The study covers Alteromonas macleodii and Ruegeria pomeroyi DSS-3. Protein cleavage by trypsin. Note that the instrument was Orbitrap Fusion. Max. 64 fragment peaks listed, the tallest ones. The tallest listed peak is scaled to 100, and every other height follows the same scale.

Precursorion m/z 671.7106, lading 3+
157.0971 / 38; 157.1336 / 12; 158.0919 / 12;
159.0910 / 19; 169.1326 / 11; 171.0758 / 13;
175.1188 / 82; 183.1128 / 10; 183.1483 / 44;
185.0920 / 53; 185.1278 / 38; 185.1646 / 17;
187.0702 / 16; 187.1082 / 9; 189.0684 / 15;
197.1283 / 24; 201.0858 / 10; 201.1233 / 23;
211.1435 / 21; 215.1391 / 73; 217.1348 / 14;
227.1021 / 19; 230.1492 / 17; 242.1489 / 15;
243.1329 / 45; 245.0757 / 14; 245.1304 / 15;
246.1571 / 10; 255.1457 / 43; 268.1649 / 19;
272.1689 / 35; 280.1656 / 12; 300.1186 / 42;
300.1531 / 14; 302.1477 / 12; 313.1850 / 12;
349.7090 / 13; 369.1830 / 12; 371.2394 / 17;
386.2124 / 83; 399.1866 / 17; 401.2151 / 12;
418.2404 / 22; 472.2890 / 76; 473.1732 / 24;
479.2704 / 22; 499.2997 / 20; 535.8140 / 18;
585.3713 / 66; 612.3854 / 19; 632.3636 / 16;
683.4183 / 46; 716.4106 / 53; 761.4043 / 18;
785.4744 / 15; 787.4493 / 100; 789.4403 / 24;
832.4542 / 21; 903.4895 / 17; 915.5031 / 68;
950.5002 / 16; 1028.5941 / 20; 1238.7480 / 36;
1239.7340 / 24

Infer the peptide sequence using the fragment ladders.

For the precursor at m/z 671.7106 in charge state 3+, the neutral mass is 2012.110 Da.

y series, read from the C-terminus, starting from water plus a proton (19.018):
y1 175.1188: +156.1010 = R
y2 272.1689: +97.0501 = P
y3 371.2394: +99.0705 = V
y4 472.2890: +101.0496 = T
y5 585.3713: +113.0823 = L/I
y6 716.4106: +131.0393 = M
y7 787.4493: +71.0387 = A
y8 915.5031: +128.0538 = Q
y9 1028.5941: +113.0910 = L/I
Going from the last y ion to the whole peptide (MH+): 984.52 = an unresolved gap

Series: b; read from: N-terminus; start: a proton (1.007):
b2 185.0920: +184.0847 = a mass that would fit P + S
b3 300.1186: +115.0266 = D
b4 399.1866: +99.0680 = V

b 399.1866 plus y 1028.5941 differs from the neutral mass plus two protons by 586.34 = an unresolved gap

Sequence with mass gaps: <184.0847>DV<586.34>LQAMLTVPR. Leu and Ile weigh the same, so both are written L.

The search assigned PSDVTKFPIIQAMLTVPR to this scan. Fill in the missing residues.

PS weighs 184.085, for the gap of 184.0847.
TKFPI weighs 586.348, for the gap of 586.34.
Total: 2012.113 Da calculated, 2012.110 Da from the precursor.

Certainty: very strong, 99%
Peak identities:
m/z 157.0971: a2
m/z 158.0919: y1-NH3
m/z 169.1326: internal VP-CO
m/z 175.1188: y1
m/z 183.1128: internal VT-H2O
m/z 183.1483: internal PI-CO
m/z 185.0920: b2
m/z 197.1283: internal VP
m/z 201.1233: internal VT
m/z 211.1435: internal PI
m/z 215.1391: internal LT
m/z 217.1348: internal FP-CO
m/z 230.1492: internal TK
m/z 242.1489: internal IQ
m/z 245.1304: internal FP
m/z 255.1457: y2-NH3
m/z 272.1689: y2
m/z 300.1186: b3
m/z 313.1850: internal IQA
m/z 371.2394: y3
m/z 399.1866: b4
m/z 472.2890: y4
m/z 585.3713: y5
m/z 716.4106: y6
m/z 787.4493: y7
m/z 915.5031: y8
m/z 1028.5941: y9